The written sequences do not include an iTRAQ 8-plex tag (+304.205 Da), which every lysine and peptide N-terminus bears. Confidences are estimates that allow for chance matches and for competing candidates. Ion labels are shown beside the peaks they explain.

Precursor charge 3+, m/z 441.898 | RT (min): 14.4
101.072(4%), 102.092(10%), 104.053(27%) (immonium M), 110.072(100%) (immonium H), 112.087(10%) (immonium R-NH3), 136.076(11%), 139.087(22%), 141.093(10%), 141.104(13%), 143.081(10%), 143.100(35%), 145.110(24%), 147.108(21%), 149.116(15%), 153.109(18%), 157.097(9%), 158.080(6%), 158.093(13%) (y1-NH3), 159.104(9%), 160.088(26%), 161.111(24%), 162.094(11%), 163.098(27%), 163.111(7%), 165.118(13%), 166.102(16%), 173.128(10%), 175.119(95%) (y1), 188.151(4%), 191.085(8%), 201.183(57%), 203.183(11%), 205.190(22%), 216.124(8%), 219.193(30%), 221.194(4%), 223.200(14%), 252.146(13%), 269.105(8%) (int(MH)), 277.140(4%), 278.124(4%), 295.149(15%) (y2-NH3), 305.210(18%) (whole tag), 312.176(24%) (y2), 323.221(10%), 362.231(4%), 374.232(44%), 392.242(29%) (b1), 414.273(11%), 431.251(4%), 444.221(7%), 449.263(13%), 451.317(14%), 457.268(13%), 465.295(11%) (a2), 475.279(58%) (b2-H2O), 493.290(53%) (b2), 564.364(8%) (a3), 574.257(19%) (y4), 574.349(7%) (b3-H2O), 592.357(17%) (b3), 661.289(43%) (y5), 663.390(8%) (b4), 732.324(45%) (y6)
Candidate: STVASMMHR
P(correct): 99%
PTMs: only the fixed ones
Chemical formula: C47[13C]7H94N17[15N]O16S2
Calculated monoisotopic mass: 1322.6742 Da
Matched intensity: 48%
Cleavages seen: 7 of 8
Neutral mass: 1322.672 Da
Order not fixed by the main ion series: none

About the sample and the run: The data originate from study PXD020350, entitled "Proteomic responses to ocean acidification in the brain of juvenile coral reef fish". In terms of species, the sample is from Acanthochromis polyacanthus. Sample details: material: whole brain; time: juvenile, 5 weeks old; extract: protein, tryptic peptides, SCX fractionated; mixed channels: control and elevated CO2 (short-term, long-term, inter-generational) for sensitive and tolerant parental phenotypes. Proteolysis: trypsin. Instrument used: Q Exactive HF.